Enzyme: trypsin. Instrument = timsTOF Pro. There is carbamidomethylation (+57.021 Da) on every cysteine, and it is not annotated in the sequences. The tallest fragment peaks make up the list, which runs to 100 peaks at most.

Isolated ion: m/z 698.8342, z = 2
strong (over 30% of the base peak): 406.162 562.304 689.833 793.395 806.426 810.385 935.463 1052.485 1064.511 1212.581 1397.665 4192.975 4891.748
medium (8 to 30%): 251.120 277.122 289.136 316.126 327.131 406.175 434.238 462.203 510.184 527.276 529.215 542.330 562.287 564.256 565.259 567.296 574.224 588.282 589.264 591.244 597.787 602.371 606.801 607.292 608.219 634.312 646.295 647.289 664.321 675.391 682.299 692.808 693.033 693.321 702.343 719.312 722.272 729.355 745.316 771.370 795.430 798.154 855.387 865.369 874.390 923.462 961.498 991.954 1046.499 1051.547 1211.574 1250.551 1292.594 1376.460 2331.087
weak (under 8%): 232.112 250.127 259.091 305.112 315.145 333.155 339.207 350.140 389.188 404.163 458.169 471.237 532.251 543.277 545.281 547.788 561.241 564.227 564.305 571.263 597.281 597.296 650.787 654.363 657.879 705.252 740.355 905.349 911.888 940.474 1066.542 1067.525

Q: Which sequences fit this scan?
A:
1) NAFEEMIQWTK (prob. 99%)

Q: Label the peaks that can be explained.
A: 315.145 -> b3-H2O+, 316.126 -> b3-NH3+, 333.155 -> b3+, 406.162 -> int. FEE, 434.238 -> y3+, 462.203 -> b4+, 545.281 -> y4-NH3+, 562.304 -> y4+, 574.224 -> b5-NH3+, 591.244 -> b5+, 597.281 -> y9-H2O++, 597.787 -> y9-NH3++, 675.391 -> y5+, 689.833 -> prec-H2O++, 705.252 -> b6-NH3+, 722.272 -> b6+, 806.426 -> y6+, 935.463 -> y7+, 1046.499 -> y8-H2O+, 1064.511 -> y8+, 1211.574 -> y9+, 1212.581 -> y9+ M+1, 1250.551 -> b10+

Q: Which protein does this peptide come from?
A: Isocitrate dehydrogenase [NAD] subunit, mitochondrial (EDS130_LOCUS1304, A0A813VUV7, Adineta ricciae), residues 728 to 738 (other genes whose proteins hold it: 7).

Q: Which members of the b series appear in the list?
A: b3, b4, b5, b6 and b10.

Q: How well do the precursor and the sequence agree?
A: From the calculated m/z, 698.8319, an error of +3.3 ppm follows.

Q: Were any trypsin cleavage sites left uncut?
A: There are none.